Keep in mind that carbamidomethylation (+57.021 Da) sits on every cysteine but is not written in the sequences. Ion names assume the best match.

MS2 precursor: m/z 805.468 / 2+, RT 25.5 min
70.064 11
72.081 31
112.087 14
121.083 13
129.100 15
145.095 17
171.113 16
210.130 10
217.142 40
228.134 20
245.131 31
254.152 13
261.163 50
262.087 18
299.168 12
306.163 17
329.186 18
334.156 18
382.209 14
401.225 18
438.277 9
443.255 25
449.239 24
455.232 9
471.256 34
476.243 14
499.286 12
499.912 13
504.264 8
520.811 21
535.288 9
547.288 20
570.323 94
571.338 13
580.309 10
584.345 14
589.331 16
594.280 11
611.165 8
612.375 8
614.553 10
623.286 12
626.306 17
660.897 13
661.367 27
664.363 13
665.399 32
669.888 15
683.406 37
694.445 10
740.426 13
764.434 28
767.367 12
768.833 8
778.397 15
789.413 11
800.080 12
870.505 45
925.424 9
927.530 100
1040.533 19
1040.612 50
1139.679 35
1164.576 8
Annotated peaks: y4 = 476.243; y5 +L = 589.331; y8 +PLA = 870.505; y9 +G = 927.530; y10 +L = 1040.612; y10++ = 520.811; y11 +V = 1139.679; y13++ +QA = 669.888; b5 = 471.256; b6 +V = 570.323; b7 +L = 683.406; b8 +G = 740.426; y13-H2O++ = 660.897; y13-NH3++ = 661.367; b3-H2O = 254.152; b4-H2O = 382.209; b7-H2O = 665.399; a2 = 145.095; int AV = 171.113; int VQ = 228.134; imm(P) = 70.064; imm(V) = 72.081; imm(R-NH3) = 112.087
Match: ATVQAVLGPLALETAR 85% or none of these 15%
Mods: none; Calculated monoisotopic mass: 1608.9199 Da; Explained intensity: 52%; Bonds covered: 7 of 15; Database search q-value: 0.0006; Protein: Solute carrier family 9 member B1 (SLC9B1, F6SVC3); Location: 440-455; Taxon: Equus caballus; Neutral mass: 1608.921 Da; Residues the ladder does not order: A1-V3, Q4-A5, P9-A11, E13-R16

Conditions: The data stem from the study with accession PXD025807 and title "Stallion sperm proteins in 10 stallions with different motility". The sample was obtained from Equus caballus. Experimental condition: material: spermatozoa; method: reversed-phase UHPLC, positive ESI, Q-TOF, auto MS/MS, label-free. Digestion was done with trypsin. Fragmentation by CID.